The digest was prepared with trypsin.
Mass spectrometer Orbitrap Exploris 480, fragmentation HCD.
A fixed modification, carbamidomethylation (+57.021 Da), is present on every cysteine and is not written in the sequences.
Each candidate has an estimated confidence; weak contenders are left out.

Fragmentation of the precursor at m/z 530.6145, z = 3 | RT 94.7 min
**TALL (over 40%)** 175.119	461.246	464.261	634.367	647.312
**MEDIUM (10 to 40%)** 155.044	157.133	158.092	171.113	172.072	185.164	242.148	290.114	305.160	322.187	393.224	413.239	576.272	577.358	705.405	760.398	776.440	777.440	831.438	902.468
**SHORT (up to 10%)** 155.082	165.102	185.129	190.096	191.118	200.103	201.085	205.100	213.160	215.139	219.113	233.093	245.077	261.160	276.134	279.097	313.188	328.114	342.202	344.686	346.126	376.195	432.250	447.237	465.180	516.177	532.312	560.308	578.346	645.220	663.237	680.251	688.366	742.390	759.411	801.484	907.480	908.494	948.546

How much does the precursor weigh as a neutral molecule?
It is 1588.822 Da, since (m/z − 1.00728) × 3 gives that value.

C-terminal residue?
That is arginine (R).

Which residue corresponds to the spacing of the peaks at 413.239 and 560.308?
For a gap of 147.069, the match is phenylalanine (F), with residue mass 147.068.

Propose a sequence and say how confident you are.
LVEAFQAALADANTR
Assignment confidence: 99%

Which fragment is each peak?
158.092 is y1-NH3, 175.119 is y1, 185.164 is a2, 213.160 is b2, 342.202 is b3, 413.239 is b4, 461.246 is y4, 532.312 is a5, 560.308 is b5, 576.272 is y5, 647.312 is y6, 688.366 is b6, 759.411 is b7, 760.398 is y7, 831.438 is y8, 902.468 is y9

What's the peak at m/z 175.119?
m/z 175.119 is assigned as y1, that is, the last residue (R), charge 1+.

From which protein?
Extra-cytoplasmic solute receptor (Bug) (bug, Q1LEX3), residues 274 to 288.